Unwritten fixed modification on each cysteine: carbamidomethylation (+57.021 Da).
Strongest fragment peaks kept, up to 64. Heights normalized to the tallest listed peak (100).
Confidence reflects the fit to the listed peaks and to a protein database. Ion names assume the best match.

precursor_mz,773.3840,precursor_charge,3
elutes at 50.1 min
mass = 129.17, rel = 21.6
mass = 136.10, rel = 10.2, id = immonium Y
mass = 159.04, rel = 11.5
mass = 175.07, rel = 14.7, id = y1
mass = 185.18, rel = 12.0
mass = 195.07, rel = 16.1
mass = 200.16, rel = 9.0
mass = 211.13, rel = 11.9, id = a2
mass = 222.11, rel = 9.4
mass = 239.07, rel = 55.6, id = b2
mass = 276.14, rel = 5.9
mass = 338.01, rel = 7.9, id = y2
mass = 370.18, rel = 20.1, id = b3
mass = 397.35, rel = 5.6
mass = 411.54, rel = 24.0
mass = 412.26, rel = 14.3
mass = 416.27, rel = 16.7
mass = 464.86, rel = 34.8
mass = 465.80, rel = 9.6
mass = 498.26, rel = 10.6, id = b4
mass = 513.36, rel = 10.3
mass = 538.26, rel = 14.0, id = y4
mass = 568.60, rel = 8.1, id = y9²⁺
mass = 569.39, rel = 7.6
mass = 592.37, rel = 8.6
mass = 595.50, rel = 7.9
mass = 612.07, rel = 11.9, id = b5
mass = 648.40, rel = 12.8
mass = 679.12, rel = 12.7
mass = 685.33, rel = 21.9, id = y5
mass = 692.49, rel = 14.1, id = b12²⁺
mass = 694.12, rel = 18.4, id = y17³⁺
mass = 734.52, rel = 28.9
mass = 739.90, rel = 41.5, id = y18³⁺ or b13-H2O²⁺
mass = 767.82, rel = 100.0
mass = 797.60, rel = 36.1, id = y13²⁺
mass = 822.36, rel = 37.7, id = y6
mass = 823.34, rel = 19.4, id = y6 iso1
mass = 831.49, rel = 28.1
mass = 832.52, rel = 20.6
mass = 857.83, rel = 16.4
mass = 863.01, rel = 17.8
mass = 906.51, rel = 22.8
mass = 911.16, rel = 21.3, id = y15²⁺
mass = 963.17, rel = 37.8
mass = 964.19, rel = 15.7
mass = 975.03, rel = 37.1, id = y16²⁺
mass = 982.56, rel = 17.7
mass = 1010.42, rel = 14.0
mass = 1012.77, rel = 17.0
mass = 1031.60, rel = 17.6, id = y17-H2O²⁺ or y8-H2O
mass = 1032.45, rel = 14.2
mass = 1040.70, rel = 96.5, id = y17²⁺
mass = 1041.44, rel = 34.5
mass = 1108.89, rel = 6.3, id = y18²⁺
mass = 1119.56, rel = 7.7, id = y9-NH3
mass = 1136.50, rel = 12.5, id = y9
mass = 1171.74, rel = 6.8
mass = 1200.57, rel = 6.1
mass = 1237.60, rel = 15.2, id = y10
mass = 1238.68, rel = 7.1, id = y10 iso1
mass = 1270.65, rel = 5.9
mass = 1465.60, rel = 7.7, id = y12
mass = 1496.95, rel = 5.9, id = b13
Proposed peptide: THMQNIKDITSNIHFEAYR
Probability correct: 0.99
Mods: none | Calculated mass: 2317.1273 Da | Mass error: +1.2 ppm | Intensity explained: 47% | Cleavages seen: 15 of 18 | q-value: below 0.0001 | Organism: Mus musculus | Precursor neutral mass: 2317.130 Da | Order not shown by the fragments: D8-I9, S11-N12, E16-A17

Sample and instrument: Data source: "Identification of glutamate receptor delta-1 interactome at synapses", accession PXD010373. Source organism: Mus musculus. Sample conditions: strain: Swiss; material: brain synaptic membrane fraction; time: postnatal day 15; extract: immunoprecipitation, on-bead tryptic digest. Digestion of the proteins employed trypsin. Instrument: Orbitrap Fusion Lumos, HCD. Expect fragment mass errors of up to 0.5 m/z.